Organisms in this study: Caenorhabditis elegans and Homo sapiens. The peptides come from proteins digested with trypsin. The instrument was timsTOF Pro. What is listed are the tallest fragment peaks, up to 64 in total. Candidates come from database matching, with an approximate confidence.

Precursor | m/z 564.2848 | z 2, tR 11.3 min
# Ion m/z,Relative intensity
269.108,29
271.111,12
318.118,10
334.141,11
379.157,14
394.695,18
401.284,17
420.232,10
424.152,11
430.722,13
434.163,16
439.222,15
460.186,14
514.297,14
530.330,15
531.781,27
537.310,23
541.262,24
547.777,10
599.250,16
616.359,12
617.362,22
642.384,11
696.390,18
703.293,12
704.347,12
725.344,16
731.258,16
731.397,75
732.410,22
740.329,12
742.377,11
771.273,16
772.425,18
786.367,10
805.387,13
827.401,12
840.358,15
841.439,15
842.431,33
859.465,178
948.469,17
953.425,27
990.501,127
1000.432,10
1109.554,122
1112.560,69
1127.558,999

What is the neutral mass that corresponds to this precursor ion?
1126.555 Da, i.e. (m/z − 1.00728) × 2.

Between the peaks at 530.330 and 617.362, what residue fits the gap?
Peak-to-peak difference 87.032; matches serine (S), residue mass 87.032.

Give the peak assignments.
269.108,b2
379.157,b3-H2O
401.284,y3
530.330,y4
617.362,y5
731.397,y6
840.358,b7
841.439,y7-H2O
842.431,y7-NH3
859.465,y7
990.501,y8
1127.558,parent

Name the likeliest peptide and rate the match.
HMQNSEIIR
ID confidence: 0.99

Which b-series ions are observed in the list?
b2 and b7.

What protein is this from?
Cohesin subunit SA-2 (STAG2, Q8N3U4, Homo sapiens), residues 138 to 146.

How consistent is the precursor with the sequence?
The m/z calculates to 564.2849, so the error is -0.2 ppm.